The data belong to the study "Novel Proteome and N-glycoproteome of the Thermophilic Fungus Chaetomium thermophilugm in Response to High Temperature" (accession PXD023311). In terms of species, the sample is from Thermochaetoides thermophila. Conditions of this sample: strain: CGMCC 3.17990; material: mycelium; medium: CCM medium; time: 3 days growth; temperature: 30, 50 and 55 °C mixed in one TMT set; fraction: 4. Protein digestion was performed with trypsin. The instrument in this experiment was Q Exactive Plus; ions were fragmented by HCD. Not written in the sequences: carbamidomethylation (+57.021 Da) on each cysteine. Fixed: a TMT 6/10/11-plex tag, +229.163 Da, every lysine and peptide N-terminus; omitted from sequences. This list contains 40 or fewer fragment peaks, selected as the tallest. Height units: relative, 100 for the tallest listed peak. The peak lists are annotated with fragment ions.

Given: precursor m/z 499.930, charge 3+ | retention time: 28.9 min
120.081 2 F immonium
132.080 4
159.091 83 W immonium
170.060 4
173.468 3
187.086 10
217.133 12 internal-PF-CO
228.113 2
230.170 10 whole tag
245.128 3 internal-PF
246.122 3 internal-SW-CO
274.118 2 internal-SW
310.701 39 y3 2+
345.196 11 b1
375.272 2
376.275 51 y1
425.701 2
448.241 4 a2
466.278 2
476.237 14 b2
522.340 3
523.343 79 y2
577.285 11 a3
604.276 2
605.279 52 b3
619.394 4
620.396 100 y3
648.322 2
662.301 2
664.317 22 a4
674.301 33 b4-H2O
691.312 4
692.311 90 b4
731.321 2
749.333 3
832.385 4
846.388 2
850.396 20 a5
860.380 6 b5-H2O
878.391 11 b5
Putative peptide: DMESWPFK [secure]
Mods: only the fixed ones
Theoretical neutral mass: 1496.7739 Da
Intensity explained: 92%
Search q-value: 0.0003
From protein: Ribosome-associated molecular chaperone SSB1 (SSB1, G0SCU5)
Precursor neutral mass: 1496.768 Da
Residues the ladder does not order: none